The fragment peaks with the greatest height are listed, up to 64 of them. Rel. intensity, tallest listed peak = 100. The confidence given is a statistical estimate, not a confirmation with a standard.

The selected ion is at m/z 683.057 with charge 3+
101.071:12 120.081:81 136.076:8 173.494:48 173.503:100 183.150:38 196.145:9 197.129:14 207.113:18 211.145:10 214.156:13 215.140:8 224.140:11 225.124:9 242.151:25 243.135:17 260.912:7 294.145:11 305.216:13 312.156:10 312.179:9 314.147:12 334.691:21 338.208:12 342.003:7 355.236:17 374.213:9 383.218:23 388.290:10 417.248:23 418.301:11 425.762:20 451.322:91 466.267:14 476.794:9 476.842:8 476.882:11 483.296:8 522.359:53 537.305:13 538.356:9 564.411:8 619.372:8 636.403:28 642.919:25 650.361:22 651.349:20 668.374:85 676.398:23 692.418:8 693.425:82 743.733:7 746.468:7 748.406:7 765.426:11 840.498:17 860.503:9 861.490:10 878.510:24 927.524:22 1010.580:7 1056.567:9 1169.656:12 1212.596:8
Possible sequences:
  QLLQANPILESFGNAK(+304.21), 99%
Elemental formula: C86[13C]7H152N22[15N]2O27
Explained intensity: 65%
Bond coverage: 13 of 15
Identified fragments: 101.07: a1 | 120.08: immonium F | 183.15: internal PI-CO | 211.15: internal PI | 214.16: a2 | 215.14: internal LE-CO | 224.14: b2-H2O | 225.12: b2-NH3 | 242.15: b2 | 243.14: internal LE | 305.22: cleaved tag | 314.15: internal QAN | 338.21: b3-NH3 | 355.24: b3 | 451.32: y1 | 466.27: b4-NH3 | 483.30: b4 | 522.36: y2 | 537.31: b5-NH3 | 619.37: y3-NH3 | 636.40: y3 | 650.36: b6-H2O | 651.35: b6-NH3 | 668.37: b6 | 676.40: y4-NH3 | 693.43: y4 | 748.41: b7-NH3 | 765.43: b7 | 840.50: y5 | 860.50: b8-H2O | 861.49: b8-NH3 | 878.51: b8 | 927.52: y6 | 1056.57: y7 | 1169.66: y8

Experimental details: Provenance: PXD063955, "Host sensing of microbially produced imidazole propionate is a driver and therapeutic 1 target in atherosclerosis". Origin (species): Mus musculus. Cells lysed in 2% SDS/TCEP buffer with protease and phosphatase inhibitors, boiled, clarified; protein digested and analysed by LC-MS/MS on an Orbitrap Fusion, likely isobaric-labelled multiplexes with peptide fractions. The sample was digested using trypsin. Instrument used: Orbitrap Fusion. Fragmentation used: HCD.